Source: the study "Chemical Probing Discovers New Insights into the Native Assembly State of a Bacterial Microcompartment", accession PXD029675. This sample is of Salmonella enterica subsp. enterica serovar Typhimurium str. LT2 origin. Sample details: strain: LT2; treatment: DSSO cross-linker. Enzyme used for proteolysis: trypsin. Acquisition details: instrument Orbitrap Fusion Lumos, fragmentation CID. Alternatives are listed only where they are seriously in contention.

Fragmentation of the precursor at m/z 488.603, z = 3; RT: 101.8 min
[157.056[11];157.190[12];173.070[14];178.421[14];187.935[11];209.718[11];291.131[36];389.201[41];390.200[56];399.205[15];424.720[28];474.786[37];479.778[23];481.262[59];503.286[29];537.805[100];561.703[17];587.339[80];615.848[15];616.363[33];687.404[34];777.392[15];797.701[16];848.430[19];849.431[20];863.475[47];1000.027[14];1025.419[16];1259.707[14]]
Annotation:
ion	m/z
y(3) +GSQ	291.13
y(4) +V	390.20
y(5) +L	503.29
y(6) +L	616.36
y(7) +A	687.40
b(7)	777.39
b(8) +A	848.43
b(8) M+1	849.43
Top candidate: YAPFNAIALLVGSQ
Certainty: 90%
Molecular formula: C69H106N16O19
Calculated monoisotopic mass: 1462.7820 Da
Matched intensity: 29%
Backbone bonds with an ion: 5 of 13
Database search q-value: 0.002
Termini: one end was not made by the enzyme
Residues the ladder does not order: Y1-I7, G12-Q14